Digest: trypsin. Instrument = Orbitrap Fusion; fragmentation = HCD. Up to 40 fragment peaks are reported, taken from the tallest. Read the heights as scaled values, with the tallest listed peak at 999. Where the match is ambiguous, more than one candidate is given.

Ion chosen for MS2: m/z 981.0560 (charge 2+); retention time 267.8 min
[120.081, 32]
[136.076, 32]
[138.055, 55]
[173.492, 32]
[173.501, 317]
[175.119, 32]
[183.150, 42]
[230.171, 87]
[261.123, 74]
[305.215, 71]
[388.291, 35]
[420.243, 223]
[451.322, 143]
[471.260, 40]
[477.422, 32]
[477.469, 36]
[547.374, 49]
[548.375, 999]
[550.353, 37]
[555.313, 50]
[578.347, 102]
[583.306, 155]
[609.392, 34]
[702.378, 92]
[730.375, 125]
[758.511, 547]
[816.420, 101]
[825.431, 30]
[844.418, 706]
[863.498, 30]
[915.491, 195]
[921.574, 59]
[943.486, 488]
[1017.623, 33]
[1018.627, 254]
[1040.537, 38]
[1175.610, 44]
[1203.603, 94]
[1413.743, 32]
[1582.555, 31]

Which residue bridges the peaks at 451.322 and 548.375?
It works out to 97.053, which fits proline (P) (residue mass 97.053).

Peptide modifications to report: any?
Yes. To report: a TMTpro tag on the N-terminus and a TMTpro tag on K11.

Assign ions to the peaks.
451.322 = y1; 548.375 = y2; 758.511 = y4; 921.574 = y5; 1018.627 = y6; 420.243 = b1; 583.306 = b2; 730.375 = b3; 844.418 = b4; 943.486 = b5; 1040.537 = b6; 1203.603 = b7; 1413.743 = b9; 555.313 = a2; 702.378 = a3; 816.420 = a4; 915.491 = a5; 1175.610 = a7; 261.123 = internal PY; 471.260 = internal PYPL; 120.081 = immonium F; 136.076 = immonium Y; 305.215 = whole tag

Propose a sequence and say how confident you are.
[+304.2071]-DYFNVPYPLPK[+304.2071] 99%

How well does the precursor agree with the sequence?
+1.0 ppm, based on a calculated m/z of 981.0550.

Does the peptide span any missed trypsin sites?
None were missed.

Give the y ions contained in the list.
y1, y2, y4, y5 and y6.